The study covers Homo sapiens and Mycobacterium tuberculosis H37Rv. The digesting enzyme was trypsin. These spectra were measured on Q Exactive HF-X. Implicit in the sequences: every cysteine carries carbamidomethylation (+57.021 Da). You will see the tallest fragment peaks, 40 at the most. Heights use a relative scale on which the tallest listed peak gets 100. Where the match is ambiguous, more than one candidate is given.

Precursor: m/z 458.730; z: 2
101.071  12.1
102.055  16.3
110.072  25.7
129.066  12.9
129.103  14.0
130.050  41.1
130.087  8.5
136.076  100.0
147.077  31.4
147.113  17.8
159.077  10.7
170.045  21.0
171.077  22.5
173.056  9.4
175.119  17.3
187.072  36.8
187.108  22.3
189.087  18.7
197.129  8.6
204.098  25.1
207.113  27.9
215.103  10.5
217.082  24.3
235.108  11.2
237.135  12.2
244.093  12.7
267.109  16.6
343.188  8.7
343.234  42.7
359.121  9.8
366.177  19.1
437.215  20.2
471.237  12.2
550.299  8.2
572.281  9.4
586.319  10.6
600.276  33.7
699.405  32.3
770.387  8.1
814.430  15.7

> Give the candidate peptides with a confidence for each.
YAVHEIGQ
Conf.: confident
Alternatives: none in contention

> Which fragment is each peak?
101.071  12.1 Imm-Q
102.055  16.3 Imm-E
110.072  25.7 Imm-H
129.066  12.9 y1-H2O
129.103  14.0 unknown
130.050  41.1 y1-NH3
130.087  8.5 unknown
136.076  100.0 Imm-Y
147.077  31.4 y1
147.113  17.8 unknown
159.077  10.7 unknown
170.045  21.0 unknown
171.077  22.5 unknown
173.056  9.4 unknown
175.119  17.3 unknown
187.072  36.8 y2-NH3
187.108  22.3 unknown
189.087  18.7 unknown
197.129  8.6 unknown
204.098  25.1 y2
207.113  27.9 a2
215.103  10.5 unknown
217.082  24.3 unknown
235.108  11.2 b2
237.135  12.2 int. VH
244.093  12.7 unknown
267.109  16.6 int. HE
343.188  8.7 unknown
343.234  42.7 unknown
359.121  9.8 unknown
366.177  19.1 int. VHE
437.215  20.2 int. AVHE
471.237  12.2 b4
550.299  8.2 unknown
572.281  9.4 a5
586.319  10.6 unknown
600.276  33.7 b5
699.405  32.3 unknown
770.387  8.1 b7
814.430  15.7 unknown
Probably mixed in: TDLQDPVK (2+), giving 147.113 (y1); 217.082 (b2); 343.234 (y3); 586.319 (y5); 699.405 (y6); 814.430 (y7)